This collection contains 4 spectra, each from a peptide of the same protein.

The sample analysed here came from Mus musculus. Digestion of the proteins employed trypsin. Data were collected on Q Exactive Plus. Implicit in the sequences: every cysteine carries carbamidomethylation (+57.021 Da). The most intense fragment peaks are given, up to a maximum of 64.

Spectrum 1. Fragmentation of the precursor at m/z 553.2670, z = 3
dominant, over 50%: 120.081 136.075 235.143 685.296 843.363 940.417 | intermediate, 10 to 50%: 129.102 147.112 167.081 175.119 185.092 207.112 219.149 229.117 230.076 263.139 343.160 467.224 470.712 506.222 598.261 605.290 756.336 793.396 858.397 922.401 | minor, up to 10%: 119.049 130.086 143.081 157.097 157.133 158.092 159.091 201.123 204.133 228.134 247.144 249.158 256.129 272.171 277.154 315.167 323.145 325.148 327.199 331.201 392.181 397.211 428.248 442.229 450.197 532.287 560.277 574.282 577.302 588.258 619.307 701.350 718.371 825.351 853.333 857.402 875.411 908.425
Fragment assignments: 175.119 (y1), 467.224 (y3), 598.261 (y4), 685.296 (y5), 756.336 (y6), 843.363 (y7), 940.417 (y8), 470.712 (y8++), 263.139 (b2), 605.290 (b5), 718.371 (b6), 158.092 (y1-NH3), 450.197 (y3-NH3), 825.351 (y7-H2O), 922.401 (y8-H2O), 588.258 (b5-NH3), 701.350 (b6-NH3), 235.143 (a2), 157.097 (int PS-CO), 167.081 (int PS-H2O), 185.092 (int PS), 201.123 (int LD-CO), 228.134 (int NL), 229.117 (int LD), 230.076 (int DN), 249.158 (int YL-CO), 256.129 (int PSA), 277.154 (int YL), 343.160 (int LDN), 392.181 (int YLD), 506.222 (int YLDN), 136.075 (imm(Y))
Match: VYLDNLPSASMYER
Chance of being right: 99%

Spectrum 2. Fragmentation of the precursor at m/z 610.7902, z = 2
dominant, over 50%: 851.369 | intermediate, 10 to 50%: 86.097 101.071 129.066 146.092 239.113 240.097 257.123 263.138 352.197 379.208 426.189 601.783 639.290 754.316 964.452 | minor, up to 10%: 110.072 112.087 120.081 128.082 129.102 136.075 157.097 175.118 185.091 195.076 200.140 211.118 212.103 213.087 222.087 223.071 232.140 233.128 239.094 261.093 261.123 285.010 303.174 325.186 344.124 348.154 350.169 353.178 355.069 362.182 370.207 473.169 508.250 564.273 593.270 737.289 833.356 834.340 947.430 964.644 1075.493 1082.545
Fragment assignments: 175.118 (y1), 232.140 (y2), 379.208 (y3), 508.250 (y4), 639.290 (y5), 754.316 (y6), 851.369 (y7), 426.189 (y7++), 964.452 (y8), 257.123 (b2), 370.207 (b3), 362.182 (y3-NH3), 737.289 (y6-NH3), 833.356 (y7-H2O), 834.340 (y7-NH3), 947.430 (y8-NH3), 1075.493 (y9-NH3), 239.113 (b2-H2O), 240.097 (b2-NH3), 352.197 (b3-H2O), 353.178 (b3-NH3), 564.273 (b5-H2O), 101.071 (a1), 601.783 (precursor-H2O++), 185.091 (int PD-CO), 213.087 (int PD), 344.124 (int PDM), 473.169 (int PDME), 86.097 (imm(L/I)), 112.087 (imm(R-NH3)), 120.081 (imm(F))
Match: QQLPDMEFGR
Chance of being right: 99%

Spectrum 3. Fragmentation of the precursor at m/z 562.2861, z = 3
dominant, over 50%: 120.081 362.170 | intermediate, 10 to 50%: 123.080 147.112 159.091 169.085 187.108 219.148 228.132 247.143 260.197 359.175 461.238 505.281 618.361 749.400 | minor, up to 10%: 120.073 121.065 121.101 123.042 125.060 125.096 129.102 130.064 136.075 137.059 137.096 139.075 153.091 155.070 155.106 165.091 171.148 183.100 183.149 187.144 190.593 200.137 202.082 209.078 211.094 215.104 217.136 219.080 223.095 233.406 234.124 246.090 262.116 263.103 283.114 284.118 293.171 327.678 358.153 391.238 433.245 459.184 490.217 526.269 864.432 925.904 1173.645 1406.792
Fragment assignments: 147.112 (y1), 260.197 (y2), 391.238 (y3), 505.281 (y4), 618.361 (y5), 749.400 (y6), 864.432 (y7), 247.143 (b2), 362.170 (b3), 461.238 (b4), 129.102 (y1-H2O), 219.148 (a2), 433.245 (a4), 187.108 (int DV-CO), 200.137 (int IN-CO), 215.104 (int DV), 228.132 (int IN), 234.124 (int NF-CO), 246.090 (int NM), 262.116 (int NF), 263.103 (int FD), 359.175 (int MIN), 490.217 (int MINM), 120.081 (imm(F))
Match: VFDVVNFDMINMLK
Chance of being right: 99%

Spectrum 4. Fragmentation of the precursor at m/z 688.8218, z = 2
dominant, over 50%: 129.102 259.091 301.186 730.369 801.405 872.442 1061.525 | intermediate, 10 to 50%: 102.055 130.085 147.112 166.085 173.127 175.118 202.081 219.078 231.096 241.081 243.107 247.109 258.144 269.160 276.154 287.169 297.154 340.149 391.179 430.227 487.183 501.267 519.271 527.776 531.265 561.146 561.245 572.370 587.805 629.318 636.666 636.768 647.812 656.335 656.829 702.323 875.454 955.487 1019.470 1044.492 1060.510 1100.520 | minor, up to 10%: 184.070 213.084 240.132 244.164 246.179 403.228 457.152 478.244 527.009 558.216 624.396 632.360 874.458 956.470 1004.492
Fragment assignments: 147.112 (y1), 244.164 (y2), 301.186 (y3), 430.227 (y4), 501.267 (y5), 629.318 (y6), 730.369 (y7), 801.405 (y8), 872.442 (y9), 1019.470 (y10), 259.091 (b2), 129.102 (y1-H2O), 130.085 (y1-NH3), 241.081 (b2-H2O), 340.149 (b3-H2O), 487.183 (b4-H2O), 558.216 (b5-H2O), 102.055 (a1), 231.096 (a2), 219.078 (int M(ox)A), 247.109 (int VM(ox))
Match: EEVM(ox)AATQAEGPK
Chance of being right: 99%
Further peaks fit a co-eluting peptide: GGSLGENQIKDEK, 2+, precursor 687.85. Ions: 202.081 (b3), 276.154 (y2), 391.179 (y3), 519.271 (y4), 632.360 (y5), 874.458 (y7)

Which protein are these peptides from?
Peptidylprolyl isomerase domain and WD repeat-containing protein 1 (Ppwd1, Q8CEC6).

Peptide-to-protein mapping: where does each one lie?
VYLDNLPSASMYER (72-85), VFDVVNFDMINMLK (159-172), QQLPDMEFGR (333-342), EEVMAATQAEGPK (476-488).

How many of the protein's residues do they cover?
51 of 646 residues; coverage 8%.